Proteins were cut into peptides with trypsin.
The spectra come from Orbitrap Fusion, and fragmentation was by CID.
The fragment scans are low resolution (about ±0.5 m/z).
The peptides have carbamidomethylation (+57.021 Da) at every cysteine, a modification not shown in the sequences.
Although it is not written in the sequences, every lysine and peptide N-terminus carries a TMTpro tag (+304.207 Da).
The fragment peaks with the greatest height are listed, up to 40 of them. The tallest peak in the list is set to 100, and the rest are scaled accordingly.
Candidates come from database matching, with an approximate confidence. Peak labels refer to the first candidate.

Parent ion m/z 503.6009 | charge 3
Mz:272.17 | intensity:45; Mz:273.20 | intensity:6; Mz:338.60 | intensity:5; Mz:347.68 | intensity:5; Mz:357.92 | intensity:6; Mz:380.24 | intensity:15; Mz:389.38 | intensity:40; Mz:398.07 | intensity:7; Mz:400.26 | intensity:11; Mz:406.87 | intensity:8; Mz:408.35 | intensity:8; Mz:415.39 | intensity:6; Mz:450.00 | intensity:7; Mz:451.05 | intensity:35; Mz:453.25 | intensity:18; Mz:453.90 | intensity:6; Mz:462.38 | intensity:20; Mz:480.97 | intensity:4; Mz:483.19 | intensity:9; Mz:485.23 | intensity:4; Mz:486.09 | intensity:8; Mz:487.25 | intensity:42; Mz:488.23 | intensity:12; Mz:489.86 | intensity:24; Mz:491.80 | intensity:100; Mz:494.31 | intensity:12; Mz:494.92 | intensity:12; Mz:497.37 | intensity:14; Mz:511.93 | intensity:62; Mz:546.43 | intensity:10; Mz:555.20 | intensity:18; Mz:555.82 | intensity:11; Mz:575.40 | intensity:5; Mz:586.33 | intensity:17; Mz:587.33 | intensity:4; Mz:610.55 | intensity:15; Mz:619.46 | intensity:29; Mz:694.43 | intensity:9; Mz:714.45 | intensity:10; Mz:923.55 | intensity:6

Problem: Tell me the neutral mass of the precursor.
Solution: The expression (m/z − 1.00728) × 3 evaluates to 1507.781 Da.

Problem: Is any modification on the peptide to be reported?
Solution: No modifications to list.

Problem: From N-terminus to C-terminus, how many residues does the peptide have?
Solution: The peptide is 11 residues long.

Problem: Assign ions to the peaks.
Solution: y2 (272.17), y3 (400.26), y4 (487.25), y5 (586.33), y6 (714.45), y6^2+ (357.92), y7^2+ (408.35), b4 (694.43), b4^2+ (347.68), b6 (923.55), b6^2+ (462.38), b7^2+ (511.93), b8^2+ (555.20), b9^2+ (619.46), b3-H2O (575.40), b5-H2O^2+ (389.38), b6-H2O^2+ (453.25), b8-H2O^2+ (546.43), b9-H2O^2+ (610.55), y4 13C (488.23), y5 13C (587.33)

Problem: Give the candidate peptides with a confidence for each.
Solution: SNSTTQVSQPR - 99%

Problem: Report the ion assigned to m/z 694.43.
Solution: The signal at m/z 694.43 is annotated b4: the first 4 residues (SNST), charge 1+.

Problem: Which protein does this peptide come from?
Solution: Centrosomal protein of 131 kDa (CEP131, Q9UPN4), residues 76 to 86.